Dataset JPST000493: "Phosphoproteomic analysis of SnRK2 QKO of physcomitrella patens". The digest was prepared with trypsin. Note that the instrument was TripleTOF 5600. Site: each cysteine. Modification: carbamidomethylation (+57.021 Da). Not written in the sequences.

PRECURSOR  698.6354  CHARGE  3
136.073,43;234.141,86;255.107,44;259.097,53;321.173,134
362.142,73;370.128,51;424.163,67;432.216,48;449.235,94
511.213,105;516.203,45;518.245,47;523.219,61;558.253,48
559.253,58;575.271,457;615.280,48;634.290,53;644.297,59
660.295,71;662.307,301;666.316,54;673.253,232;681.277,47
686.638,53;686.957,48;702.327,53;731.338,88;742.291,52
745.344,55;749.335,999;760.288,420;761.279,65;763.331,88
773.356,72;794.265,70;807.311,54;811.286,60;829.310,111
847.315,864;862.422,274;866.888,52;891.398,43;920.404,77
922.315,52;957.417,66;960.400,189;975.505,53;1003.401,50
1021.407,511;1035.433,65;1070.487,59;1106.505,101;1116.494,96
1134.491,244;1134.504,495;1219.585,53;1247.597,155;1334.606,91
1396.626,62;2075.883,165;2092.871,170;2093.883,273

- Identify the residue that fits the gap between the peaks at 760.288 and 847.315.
  That is a gap of 87.027, so it matches serine (S) (residue mass 87.032).

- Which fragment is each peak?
  234.141 y2
321.173 y3
362.142 b3
424.163 y8++
432.216 y4-NH3
449.235 y4
511.213 b9++
575.271 y6-H3PO4
615.280 b11-H2O++
634.290 b6
662.307 y7-H3PO4
673.253 y6
702.327 b13-H2O++
731.338 b14-NH3++
742.291 y7-H2O
749.335 y8-H3PO4
760.288 y7
763.331 b7
829.310 y8-H2O
847.315 y8
862.422 y9-H3PO4
866.888 y16++
891.398 y17-H3PO4++
957.417 b9-CH4SO
960.400 y9
975.505 y10-H3PO4
1003.401 b9-H2O
1021.407 b9
1106.505 a10
1116.494 b10-H2O
1134.504 b10
1219.585 a11
1247.597 b11
1334.606 b12
2093.883 parent

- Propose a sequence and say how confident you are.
  VDM[Oxidation]SGKEEELLSSGS[Phospho]QSSK
Estimated confidence: almost certain